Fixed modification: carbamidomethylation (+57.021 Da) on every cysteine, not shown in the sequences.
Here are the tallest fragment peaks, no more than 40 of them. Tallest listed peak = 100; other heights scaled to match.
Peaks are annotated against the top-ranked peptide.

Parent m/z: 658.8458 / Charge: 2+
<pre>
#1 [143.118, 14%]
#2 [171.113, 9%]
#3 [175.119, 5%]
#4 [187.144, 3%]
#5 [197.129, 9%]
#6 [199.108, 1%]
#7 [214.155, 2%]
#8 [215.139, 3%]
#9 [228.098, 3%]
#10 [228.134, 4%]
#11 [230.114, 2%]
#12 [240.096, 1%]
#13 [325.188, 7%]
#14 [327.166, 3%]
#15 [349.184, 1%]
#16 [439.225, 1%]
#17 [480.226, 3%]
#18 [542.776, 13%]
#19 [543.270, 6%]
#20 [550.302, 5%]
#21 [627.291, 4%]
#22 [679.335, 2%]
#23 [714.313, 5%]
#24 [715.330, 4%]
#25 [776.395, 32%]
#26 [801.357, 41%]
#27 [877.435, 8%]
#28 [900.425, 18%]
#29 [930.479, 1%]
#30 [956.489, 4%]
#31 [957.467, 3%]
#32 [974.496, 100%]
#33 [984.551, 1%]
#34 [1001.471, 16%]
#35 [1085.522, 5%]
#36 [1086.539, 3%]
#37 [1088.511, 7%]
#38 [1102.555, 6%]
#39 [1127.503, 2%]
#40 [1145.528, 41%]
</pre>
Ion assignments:
175.12	y1
550.30	y4
679.34	y5
776.40	y6
877.44	y7
439.23	y7²⁺
974.50	y8
1102.56	y9
215.14	b2
956.49	y8-H2O
957.47	y8-NH3
1085.52	y9-NH3
542.78	y9-H2O²⁺
543.27	y9-NH3²⁺
197.13	b2-H2O
325.19	b3-H2O
187.14	a2
171.11	PT-CO internal
199.11	PT internal
230.11	TQ internal
327.17	TQP internal
Possible identities:
1. LTQPTPEEFVR | 99%
Precursor mass error: -0.1 ppm
Intensity explained: 57%
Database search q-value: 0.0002
Protein: Methylcrotonoyl-CoA carboxylase subunit alpha, mitochondrial (LOC113492707, A0A7E5VCU2)
Stretches of unproven order: L1-T2, E8-V10

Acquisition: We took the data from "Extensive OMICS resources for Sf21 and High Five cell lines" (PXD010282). The study's record names Spodoptera frugiperda and Trichoplusia ni. The sample: strain: High Five; material: cells; extract: tryptic peptides, high pH reversed-phase prefractionated; method: MaxQuant Andromeda peak list, HCD FTMS. The digesting enzyme was trypsin. Processing: isotope clusters collapsed and converted to charge 1; other peaks left as measured.